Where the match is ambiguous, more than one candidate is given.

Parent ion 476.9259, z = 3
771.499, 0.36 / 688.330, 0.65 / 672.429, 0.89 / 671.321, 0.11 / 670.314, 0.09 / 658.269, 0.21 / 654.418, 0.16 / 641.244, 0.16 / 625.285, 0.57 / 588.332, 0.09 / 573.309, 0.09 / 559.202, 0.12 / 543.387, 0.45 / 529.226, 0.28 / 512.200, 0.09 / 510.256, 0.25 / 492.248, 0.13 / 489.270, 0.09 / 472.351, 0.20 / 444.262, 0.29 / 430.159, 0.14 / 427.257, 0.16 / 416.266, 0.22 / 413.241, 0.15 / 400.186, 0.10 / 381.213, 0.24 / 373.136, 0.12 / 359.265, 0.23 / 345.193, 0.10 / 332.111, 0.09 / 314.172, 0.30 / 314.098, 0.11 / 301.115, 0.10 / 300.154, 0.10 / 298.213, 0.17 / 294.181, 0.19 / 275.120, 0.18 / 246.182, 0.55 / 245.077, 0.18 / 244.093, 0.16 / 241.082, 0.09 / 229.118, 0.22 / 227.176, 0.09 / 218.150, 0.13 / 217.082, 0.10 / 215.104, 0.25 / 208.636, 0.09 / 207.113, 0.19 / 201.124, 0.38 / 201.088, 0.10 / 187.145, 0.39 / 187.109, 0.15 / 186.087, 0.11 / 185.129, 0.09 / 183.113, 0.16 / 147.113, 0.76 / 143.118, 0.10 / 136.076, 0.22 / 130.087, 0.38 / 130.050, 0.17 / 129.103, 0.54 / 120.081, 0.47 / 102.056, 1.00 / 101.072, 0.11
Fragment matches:
102.056,imm(E)
672.429,y6
147.113,y1
246.182,y2
129.103,y1-H2O
543.387,y5
130.087,y1-NH3
771.499,y7
314.172,int. EAL
529.226,b5
215.104,b2
359.265,y3
658.269,b6
472.351,y4
298.213,int. ALI
641.244,b6-NH3
654.418,y6-H2O
427.257,int. EALI
187.109,a2
413.241,int. VEAL
430.159,int. DANE
373.136,int. NEE
400.186,b4
301.115,int. DAN
300.154,int. VEA
512.200,b5-NH3
Rank 1: VDANEEVEALIVK
Assignment confidence: near certain
Alternative assignments: none
Elemental formula: C62H105N15O23
Calculated mass: 1427.7508 Da
Mass error: +3.6 ppm
Bond coverage: 10 of 12
Measured neutral mass: 1427.756 Da

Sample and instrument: The sample material stems from Homo sapiens. The sample: material: colorectal tissue, microdissected cells (FFPE); clinical group: adenoma. The proteins were cleaved with trypsin. Fragment ions were generated by HCD.